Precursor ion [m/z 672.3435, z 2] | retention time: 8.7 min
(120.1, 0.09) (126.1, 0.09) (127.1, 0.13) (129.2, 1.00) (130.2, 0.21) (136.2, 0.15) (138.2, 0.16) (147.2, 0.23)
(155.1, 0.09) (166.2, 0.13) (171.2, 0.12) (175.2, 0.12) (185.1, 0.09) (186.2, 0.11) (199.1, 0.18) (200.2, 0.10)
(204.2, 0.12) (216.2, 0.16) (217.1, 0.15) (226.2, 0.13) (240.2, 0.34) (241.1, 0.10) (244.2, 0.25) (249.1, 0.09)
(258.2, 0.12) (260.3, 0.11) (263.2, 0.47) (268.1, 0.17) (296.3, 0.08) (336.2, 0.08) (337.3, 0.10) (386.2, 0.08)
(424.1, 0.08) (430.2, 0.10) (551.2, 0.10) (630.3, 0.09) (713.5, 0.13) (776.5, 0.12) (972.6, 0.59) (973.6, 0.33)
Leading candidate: NEKPVSDENAIK [90%]
Modifications: none | Molecular formula: C56H94N16O22 | Theoretical neutral mass: 1342.6729 Da | Backbone bonds with an ion: 5 of 11 | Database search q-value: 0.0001 | Neutral mass: 1342.672 Da
Ion assignments: 147.2 y1 +K | 260.3 y2 +I | 776.5 y7 | 972.6 y9 +PV | 244.2 b2 +NE | 129.2 y1-H2O | 226.2 b2-H2O | 216.2 a2 | 973.6 y9 13C

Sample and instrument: The sample derives from Apis mellifera. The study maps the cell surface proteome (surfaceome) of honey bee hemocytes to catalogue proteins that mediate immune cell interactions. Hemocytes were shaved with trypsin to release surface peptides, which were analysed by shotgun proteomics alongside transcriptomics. Recorded for this sample: material: hemocytes; extract: cell-surface tryptic shaving peptides. enzyme=trypsin. The instrument was Orbitrap Exploris 240, and the fragmentation method was HCD. The fragment scans are low resolution (about ±0.5 m/z).